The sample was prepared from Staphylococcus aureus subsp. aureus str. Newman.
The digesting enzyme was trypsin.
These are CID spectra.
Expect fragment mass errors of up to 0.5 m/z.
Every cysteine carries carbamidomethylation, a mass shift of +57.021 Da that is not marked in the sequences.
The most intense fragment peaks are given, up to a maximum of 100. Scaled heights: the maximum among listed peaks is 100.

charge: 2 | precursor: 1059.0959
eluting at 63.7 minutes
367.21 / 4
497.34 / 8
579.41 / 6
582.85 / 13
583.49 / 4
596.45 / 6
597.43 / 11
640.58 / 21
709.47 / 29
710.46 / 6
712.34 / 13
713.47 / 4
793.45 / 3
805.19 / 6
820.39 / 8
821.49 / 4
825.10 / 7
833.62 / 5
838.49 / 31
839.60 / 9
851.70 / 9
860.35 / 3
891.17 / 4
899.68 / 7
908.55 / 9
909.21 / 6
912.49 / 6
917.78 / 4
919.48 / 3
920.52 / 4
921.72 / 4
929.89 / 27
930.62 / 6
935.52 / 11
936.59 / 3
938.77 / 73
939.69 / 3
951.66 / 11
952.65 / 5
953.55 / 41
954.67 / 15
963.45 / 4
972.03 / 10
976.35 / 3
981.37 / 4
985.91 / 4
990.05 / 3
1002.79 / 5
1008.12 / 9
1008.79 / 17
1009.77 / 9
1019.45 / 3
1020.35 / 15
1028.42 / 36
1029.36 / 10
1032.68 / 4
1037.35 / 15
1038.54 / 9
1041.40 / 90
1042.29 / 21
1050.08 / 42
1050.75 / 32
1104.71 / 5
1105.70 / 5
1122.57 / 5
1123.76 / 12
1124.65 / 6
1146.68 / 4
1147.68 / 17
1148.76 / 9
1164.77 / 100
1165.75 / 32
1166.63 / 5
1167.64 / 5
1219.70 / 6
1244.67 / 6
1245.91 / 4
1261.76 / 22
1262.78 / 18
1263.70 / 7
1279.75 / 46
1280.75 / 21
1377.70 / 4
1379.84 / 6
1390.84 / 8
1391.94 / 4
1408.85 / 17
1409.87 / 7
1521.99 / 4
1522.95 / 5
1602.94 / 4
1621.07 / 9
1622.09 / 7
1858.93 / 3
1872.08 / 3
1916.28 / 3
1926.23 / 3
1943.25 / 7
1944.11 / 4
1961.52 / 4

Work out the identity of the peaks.
- 497.34: y4
- 596.45: y5 +V
- 709.47: y6 +L
- 838.49: y7 +E
- 951.66: y8 +L
- 1164.77: y10 +GR
- 582.85: y10²⁺
- 1279.75: y11 +D
- 833.62: y15²⁺
- 938.77: y17²⁺ +PI
- 1002.79: y18²⁺ +K
- 953.55: b9
- 1408.85: b13
- 1521.99: b14 +L
- 1621.07: b15 +V
- 1872.08: b17 +HN
- 1943.25: b18 +A
- 972.03: b18²⁺
- 579.41: y5-NH3
- 1146.68: y10-H2O
- 1147.68: y10-NH3
- 1377.70: y12-NH3
- 1858.93: y17-NH3
- 935.52: b9-H2O
- 1390.84: b13-H2O
- 1602.94: b15-H2O
- 1926.23: b18-NH3
- 640.58: y11²⁺ or b12²⁺
- 1261.76: b12-H2O or y11-H2O
- 1050.08: parent-H2O²⁺
- 710.46: y6 iso1
- 839.60: y7 iso1
- 952.65: y8 iso1
- 954.67: b9 iso1
- 1148.76: y10-NH3 iso1
- 1165.75: y10 iso1
- 1280.75: y11 iso1
- 1409.87: b13 iso1
- 1622.09: b15 iso1
- 1944.11: b18 iso1

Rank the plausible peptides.
1) IKPIGTLDDGRLELVHNAR, probability 0.99

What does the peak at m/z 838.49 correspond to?
The ion y7 accounts for m/z 838.49: the last 7 residues (ELVHNAR), charge 1+.

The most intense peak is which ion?
m/z 1164.77 represents y10, namely the last 10 residues (GRLELVHNAR), charge 1+.